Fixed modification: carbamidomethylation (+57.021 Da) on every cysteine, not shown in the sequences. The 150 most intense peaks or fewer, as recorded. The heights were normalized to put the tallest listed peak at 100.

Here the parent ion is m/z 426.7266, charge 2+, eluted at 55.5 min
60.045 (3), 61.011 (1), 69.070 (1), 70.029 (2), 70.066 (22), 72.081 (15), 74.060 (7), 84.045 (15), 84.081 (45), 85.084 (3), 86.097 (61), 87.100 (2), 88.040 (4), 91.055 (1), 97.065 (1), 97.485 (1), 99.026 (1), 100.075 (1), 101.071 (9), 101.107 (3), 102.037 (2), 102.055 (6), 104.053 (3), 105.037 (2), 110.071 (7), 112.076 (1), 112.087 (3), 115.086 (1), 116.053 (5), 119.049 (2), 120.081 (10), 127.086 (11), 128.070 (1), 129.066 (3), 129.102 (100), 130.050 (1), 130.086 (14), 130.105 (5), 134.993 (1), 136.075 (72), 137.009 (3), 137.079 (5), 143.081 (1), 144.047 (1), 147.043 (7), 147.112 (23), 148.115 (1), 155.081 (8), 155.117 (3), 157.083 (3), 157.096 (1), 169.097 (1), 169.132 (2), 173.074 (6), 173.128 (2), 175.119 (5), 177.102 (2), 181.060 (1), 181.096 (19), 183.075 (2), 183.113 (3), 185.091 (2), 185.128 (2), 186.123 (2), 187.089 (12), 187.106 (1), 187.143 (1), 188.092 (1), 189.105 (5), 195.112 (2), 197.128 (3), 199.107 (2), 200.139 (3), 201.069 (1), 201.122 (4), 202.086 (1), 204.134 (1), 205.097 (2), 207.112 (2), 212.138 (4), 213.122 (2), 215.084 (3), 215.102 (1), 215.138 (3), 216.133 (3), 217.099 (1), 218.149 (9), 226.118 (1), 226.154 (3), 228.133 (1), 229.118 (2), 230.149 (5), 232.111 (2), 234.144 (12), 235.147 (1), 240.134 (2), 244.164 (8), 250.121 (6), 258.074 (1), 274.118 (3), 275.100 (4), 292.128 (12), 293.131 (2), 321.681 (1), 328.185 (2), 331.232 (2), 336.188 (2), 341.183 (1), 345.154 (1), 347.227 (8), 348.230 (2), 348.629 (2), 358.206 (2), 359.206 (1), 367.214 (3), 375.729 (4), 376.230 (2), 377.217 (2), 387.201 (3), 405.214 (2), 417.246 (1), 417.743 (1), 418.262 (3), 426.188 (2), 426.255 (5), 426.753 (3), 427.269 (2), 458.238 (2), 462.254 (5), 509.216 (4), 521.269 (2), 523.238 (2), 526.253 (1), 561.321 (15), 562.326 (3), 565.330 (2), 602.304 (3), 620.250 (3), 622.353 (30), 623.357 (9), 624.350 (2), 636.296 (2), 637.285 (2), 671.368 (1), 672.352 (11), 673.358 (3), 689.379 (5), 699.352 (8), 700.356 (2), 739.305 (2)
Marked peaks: 60.045 imm(S), 72.081 imm(V), 84.045 imm(Q-17), 84.081 imm(K-17), 85.084 imm(K-17) isotope, 86.097 imm(L/I), 87.100 imm(L/I) isotope, 88.040 imm(D), 101.071 imm(Q), 101.107 imm(K), 129.102 y(1)-18, 130.086 y(1)-17, 130.105 y(1)-18 isotope, 136.075 imm(Y), 137.079 imm(Y) isotope, 147.112 y(1), 148.115 y(1) isotope, 216.133 y(2)-18, 234.144 y(2), 235.147 y(2) isotope, 274.118 b(2)-18, 275.100 b(2)-17, 292.128 b(2), 293.131 b(2) isotope, 328.185 VDL internal, 336.188 y(6)-18^2+, 347.227 y(3), 348.230 y(3) isotope, 462.254 y(4), 561.321 y(5), 562.326 y(5) isotope, 671.368 y(6)-18, 672.352 y(6)-17, 673.358 y(6)-17 isotope, 689.379 y(6)
Possible identities: {"YQVDLSK": "99%"}
PTMs: none
Elemental formula: C38H61N9O13
Theoretical neutral mass: 851.4389 Da
Precursor mass error: -0.3 ppm
Explained intensity: 56%
Cleavages seen: 6 of 6
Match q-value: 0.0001

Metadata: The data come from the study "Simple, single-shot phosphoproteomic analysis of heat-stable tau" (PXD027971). Species in the dataset: Macaca mulatta and Rattus norvegicus. Conditions of this sample: material: dorsolateral prefrontal cortex; time: 28.6 years of age; age group: aged; extract: heat-stable fraction, total lysate (unenriched). Digestion of the proteins employed trypsin. Spectrometer: Q Exactive.